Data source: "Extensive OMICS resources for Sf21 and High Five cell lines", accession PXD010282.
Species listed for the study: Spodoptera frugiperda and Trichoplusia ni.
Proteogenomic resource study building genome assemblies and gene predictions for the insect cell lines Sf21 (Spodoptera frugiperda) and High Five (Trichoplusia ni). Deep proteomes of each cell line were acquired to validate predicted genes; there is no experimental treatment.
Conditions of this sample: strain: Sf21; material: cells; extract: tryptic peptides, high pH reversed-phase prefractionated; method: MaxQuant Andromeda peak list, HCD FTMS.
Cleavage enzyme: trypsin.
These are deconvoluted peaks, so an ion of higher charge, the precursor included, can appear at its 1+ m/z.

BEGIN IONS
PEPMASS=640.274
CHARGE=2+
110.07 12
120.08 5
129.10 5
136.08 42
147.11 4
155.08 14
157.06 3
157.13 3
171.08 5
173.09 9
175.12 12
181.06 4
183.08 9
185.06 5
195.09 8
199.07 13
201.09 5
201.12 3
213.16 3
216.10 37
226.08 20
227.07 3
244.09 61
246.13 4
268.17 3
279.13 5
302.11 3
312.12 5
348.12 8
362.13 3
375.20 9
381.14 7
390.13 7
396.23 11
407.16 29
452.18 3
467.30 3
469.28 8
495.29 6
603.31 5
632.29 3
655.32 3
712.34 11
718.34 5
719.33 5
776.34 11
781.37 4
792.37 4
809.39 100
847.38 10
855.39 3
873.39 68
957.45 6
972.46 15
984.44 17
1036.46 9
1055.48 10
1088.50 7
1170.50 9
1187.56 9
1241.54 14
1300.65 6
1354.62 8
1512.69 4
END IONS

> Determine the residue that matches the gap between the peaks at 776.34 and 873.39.
The distance between the peaks is 97.05, which fits the residue mass of proline (P), 97.05.

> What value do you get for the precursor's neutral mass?
1278.533 Da [(m/z − 1.00728) × 2].

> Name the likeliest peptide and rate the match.
NEYPGSFYM[+15.9949]R, probability 0.99

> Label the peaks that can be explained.
- 120.08: immonium F
- 136.08: immonium Y
- 155.08: internal PG
- 175.12: y1
- 216.10: a2
- 226.08: b2-H2O
- 227.07: b2-NH3
- 244.09: b2
- 390.13: b3-NH3
- 407.16: b3
- 632.29: y4
- 655.32: y5-CH4SO
- 712.34: y6-CH4SO
- 719.33: y5
- 776.34: y6
- 809.39: y7-CH4SO
- 855.39: y7-H2O
- 873.39: y7
- 972.46: y8-CH4SO
- 1036.46: y8